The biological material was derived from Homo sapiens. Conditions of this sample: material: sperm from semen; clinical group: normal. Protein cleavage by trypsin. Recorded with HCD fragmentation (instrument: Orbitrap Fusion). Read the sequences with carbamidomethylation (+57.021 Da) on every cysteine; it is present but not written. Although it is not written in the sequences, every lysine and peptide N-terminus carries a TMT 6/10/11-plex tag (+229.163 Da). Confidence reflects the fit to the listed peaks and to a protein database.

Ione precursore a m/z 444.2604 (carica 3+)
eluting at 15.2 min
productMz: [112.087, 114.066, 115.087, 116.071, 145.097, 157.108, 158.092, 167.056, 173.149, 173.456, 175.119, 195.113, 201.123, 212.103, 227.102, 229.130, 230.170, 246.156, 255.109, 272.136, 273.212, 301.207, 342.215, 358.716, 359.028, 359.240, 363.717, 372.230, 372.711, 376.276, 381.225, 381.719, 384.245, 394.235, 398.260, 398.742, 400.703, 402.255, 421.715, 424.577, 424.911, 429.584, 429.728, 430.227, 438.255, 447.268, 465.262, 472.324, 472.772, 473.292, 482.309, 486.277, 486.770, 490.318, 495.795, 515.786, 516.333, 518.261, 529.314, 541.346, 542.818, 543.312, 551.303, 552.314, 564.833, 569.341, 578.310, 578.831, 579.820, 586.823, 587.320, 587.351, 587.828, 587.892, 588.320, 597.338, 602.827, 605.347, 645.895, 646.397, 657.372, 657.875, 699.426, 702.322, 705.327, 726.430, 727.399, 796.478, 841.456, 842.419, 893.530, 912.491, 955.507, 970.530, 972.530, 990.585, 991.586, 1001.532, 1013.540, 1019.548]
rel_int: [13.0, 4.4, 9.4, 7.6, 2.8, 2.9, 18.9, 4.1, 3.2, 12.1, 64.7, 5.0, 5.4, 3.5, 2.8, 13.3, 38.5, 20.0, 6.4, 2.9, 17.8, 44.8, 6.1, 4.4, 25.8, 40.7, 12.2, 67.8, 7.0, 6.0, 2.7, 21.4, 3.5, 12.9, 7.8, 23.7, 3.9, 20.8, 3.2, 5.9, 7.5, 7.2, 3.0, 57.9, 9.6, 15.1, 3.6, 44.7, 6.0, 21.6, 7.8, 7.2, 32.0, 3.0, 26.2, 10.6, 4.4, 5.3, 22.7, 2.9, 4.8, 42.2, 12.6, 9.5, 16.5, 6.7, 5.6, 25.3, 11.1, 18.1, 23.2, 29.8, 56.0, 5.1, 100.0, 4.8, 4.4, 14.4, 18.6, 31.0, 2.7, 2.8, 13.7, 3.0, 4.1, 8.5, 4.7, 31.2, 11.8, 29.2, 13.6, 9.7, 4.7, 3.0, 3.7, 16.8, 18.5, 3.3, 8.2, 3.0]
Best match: ATADRDILAR - 0.99
Modifications: only the fixed ones
Elemental formula: C53[13C]4H100N17[15N]O18
Error: +2.0 ppm
Explained intensity: 57%
Cleavages seen: 9 of 9
From protein: EF-hand calcium-binding domain-containing protein 6 (EFCAB6, Q5THR3)
Position in protein: 1160-1169
Species: Homo sapiens
Neutral mass: 1329.759 Da
Annotated peaks: 112.09 -> R-NH3 immonium, 157.11 -> y1-H2O, 158.09 -> y1-NH3, 175.12 -> y1, 229.13 -> y2-NH3, 230.17 -> cleaved tag, 246.16 -> y2, 272.14 -> int DR, 273.21 -> a1, 301.21 -> b1, 342.22 -> y3-NH3, 359.24 -> y3, 363.72 -> y6-NH3^2, 372.23 -> y6^2, 372.71 -> b5^2, 384.25 -> b2-H2O, 402.26 -> b2, 421.72 -> b6-NH3^2, 430.23 -> b6^2, 438.26 -> precursor-H2O^3, 465.26 -> y8^2, 472.32 -> y4, 473.29 -> b3, 486.77 -> b7^2, 515.79 -> y9^2, 543.31 -> b8^2, 569.34 -> y5-H2O, 578.83 -> b9^2, 587.35 -> y5, 588.32 -> b4, 726.43 -> y6-NH3, 727.40 -> b5-NH3, 841.46 -> y7-NH3, 842.42 -> b6-NH3, 912.49 -> y8-NH3, 955.51 -> b7-NH3, 972.53 -> b7, 1013.54 -> y9-NH3